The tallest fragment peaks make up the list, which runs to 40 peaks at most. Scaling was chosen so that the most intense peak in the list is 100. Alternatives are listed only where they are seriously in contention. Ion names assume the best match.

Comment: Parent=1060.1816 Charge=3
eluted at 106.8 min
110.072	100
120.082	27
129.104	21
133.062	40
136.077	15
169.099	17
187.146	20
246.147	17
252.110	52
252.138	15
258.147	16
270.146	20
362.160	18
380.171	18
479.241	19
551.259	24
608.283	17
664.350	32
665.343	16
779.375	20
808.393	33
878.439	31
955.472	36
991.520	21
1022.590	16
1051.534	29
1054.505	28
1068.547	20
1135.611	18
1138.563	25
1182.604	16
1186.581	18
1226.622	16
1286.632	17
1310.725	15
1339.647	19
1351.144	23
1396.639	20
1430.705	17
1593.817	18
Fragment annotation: H immonium (110.07) | F immonium (120.08) | y1-H2O (129.10) | Y immonium (136.08) | b2 (252.11) | y2-NH3 (258.15) | b3-H2O (362.16) | b3 (380.17) | b4 (479.24) | b5 (608.28) | b7 (808.39) | b8 (955.47) | y8 (1051.53) | parent-NH3^3+ (1054.51) | b9 (1068.55) | b10-NH3 (1138.56) | b11 (1226.62) | y11 (1430.71)
Top candidate: HNQVESIFLSAIDMYGH[Carbamidomethyl]QFC[Carbamidomethyl]IENLQK [0.35]

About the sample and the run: This one is from Homo sapiens. Sample conditions: material: RNA pull-down eluate; treatment: bait: biotinylated antisense HILPS RNA (control). Protease for the digest: trypsin. The instrument in this experiment was Q Exactive; ions were fragmented by HCD.